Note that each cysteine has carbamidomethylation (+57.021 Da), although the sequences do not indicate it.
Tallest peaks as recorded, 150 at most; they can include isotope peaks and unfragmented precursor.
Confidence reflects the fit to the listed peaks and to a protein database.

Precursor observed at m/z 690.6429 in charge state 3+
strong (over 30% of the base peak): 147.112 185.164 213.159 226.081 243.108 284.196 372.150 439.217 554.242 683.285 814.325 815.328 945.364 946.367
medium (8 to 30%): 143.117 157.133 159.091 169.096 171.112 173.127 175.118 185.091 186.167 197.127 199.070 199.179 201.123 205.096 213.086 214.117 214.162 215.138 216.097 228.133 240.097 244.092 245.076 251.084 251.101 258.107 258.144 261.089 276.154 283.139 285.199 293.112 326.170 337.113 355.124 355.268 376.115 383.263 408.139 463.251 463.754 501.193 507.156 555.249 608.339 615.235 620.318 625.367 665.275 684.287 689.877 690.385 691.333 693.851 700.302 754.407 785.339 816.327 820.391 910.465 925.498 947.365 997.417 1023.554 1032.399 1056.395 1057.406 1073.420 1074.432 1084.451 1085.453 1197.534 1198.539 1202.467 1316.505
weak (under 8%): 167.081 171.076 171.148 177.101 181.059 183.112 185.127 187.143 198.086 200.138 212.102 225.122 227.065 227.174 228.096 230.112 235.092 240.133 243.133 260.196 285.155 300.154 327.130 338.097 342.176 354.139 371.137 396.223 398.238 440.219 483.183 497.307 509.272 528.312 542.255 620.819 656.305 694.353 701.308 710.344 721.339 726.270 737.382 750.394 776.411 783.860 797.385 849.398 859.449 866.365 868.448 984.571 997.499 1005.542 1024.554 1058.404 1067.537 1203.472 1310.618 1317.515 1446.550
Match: VLAVNQENEQMMEDYEK 0.99
Mods: none | Monoisotopic mass: 2068.9082 Da | Error: -0.6 ppm | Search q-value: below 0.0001 | Protein: Actinin alpha 4 (ACTN4, A0A671W9K9) | Residues: 340-356 | Protein's organism: Sparus aurata
Labelled peaks: int(AV-CO) (143.117); y1 (147.112); int(LA-CO) (157.133); int(AV) (171.112); int(LA) (185.127); a2 (185.164); a2 isotope (186.167); b2 (213.159); int(VN) (214.117); b2 isotope (214.162); int(EN-CO) (216.097); int(EN-H2O) (226.081); int(ED-H2O) (227.065); int(QE-CO) (230.112); int(QE-H2O) (240.097); int(NQ) (243.108); int(EN) (244.092); int(ED) (245.076); int(QE) (258.107); y2-H2O (258.144); int(ME) (261.089); y2 (276.154); b3 (284.196); int(AVN) (285.155); b3 isotope (285.199); int(YE) (293.112); int(VNQ) (342.176); int(NQE-H2O) (354.139); a4 (355.268); int(NQE) (372.150); int(MED) (376.115); b4 (383.263); int(LAVN) (398.238); int(EDY) (408.139); y3 (439.217); y3 isotope (440.219); b5 (497.307); int(QENE) (501.193); int(MMED) (507.156); y4 (554.242); y4 isotope (555.249); b6-NH3 (608.339); b6 (625.367); y5-H2O (665.275); y5 (683.285); y5 isotope (684.287); b7-NH3 (737.382); b7 (754.407); y6 (814.325); y6 isotope (815.328); y6 2nd isotope (816.327); b8 (868.448); y7 (945.364); y7 isotope (946.367); y7 2nd isotope (947.365); b9 (997.499); y8-NH3 (1056.395); y8-NH3 isotope (1057.406); y8-NH3 2nd isotope (1058.404); y8 (1073.420); y8 isotope (1074.432); y9 (1202.467); y9 isotope (1203.472); y10 (1316.505); y10 isotope (1317.515)
Another precursor seems to contribute: FGGSSPDIILSGDDEDYKR, 3+, precursor 690.99. Ions: y1 (175.118); b2 (205.096); y5 (710.344); y8 (997.417); y9 (1084.451); y10 (1197.534); y11 (1310.618)

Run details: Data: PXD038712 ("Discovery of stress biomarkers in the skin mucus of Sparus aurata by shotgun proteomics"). This sample is of Sparus aurata origin. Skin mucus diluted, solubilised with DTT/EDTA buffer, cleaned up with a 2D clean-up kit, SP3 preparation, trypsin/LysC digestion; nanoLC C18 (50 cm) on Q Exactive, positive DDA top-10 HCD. The sample was digested using trypsin. Which instrument? Q Exactive.